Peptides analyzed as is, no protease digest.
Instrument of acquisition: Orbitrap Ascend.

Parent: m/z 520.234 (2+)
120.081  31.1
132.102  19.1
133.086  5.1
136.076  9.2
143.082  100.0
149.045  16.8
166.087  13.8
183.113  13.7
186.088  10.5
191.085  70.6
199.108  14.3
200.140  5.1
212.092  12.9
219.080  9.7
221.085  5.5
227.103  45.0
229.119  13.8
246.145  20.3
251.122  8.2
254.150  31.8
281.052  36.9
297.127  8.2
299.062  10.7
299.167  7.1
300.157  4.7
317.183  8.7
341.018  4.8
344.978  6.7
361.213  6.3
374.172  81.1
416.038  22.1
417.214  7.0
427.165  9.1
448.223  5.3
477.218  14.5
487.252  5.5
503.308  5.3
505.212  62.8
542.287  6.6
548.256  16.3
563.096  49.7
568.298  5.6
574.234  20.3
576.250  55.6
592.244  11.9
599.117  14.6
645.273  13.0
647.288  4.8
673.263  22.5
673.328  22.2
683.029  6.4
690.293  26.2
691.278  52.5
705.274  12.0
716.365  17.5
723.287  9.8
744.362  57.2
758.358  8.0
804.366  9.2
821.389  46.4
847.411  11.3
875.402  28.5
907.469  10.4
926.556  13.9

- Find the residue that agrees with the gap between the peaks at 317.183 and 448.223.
  The gap is 131.040, which matches methionine (M), residue mass 131.040.

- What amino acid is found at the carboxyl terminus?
  L/I, that is, leucine or isoleucine.

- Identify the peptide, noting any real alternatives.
  SMPEFMANL [confident]

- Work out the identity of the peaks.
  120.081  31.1 [F immonium]
132.102  19.1 [y1]
133.086  5.1 [none]
136.076  9.2 [none]
143.082  100.0 [none]
149.045  16.8 [none]
166.087  13.8 [none]
183.113  13.7 [none]
186.088  10.5 [none]
191.085  70.6 [a2]
199.108  14.3 [none]
200.140  5.1 [none]
212.092  12.9 [none]
219.080  9.7 [b2]
221.085  5.5 [none]
227.103  45.0 [none]
229.119  13.8 [y2-NH3]
246.145  20.3 [y2]
251.122  8.2 [none]
254.150  31.8 [none]
281.052  36.9 [none]
297.127  8.2 [none]
299.062  10.7 [none]
299.167  7.1 [none]
300.157  4.7 [y3-NH3]
317.183  8.7 [y3]
341.018  4.8 [none]
344.978  6.7 [none]
361.213  6.3 [none]
374.172  81.1 [internal PEF]
416.038  22.1 [none]
417.214  7.0 [none]
427.165  9.1 [b4-H2O]
448.223  5.3 [y4]
477.218  14.5 [none]
487.252  5.5 [none]
503.308  5.3 [none]
505.212  62.8 [internal MPEF]
542.287  6.6 [none]
548.256  16.3 [none]
563.096  49.7 [none]
568.298  5.6 [none]
574.234  20.3 [b5-H2O]
576.250  55.6 [internal PEFMA]
592.244  11.9 [b5]
599.117  14.6 [none]
645.273  13.0 [none]
647.288  4.8 [none]
673.263  22.5 [none]
673.328  22.2 [none]
683.029  6.4 [none]
690.293  26.2 [internal PEFMAN]
691.278  52.5 [none]
705.274  12.0 [b6-H2O]
716.365  17.5 [none]
723.287  9.8 [b6]
744.362  57.2 [none]
758.358  8.0 [none]
804.366  9.2 [y7-NH3]
821.389  46.4 [y7]
847.411  11.3 [none]
875.402  28.5 [none]
907.469  10.4 [none]
926.556  13.9 [none]

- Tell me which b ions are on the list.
  b2, b5 and b6.

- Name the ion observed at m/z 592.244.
  Ion: b5. m/z: 592.244. Corresponds to the first 5 residues (SMPEF), charge 1+.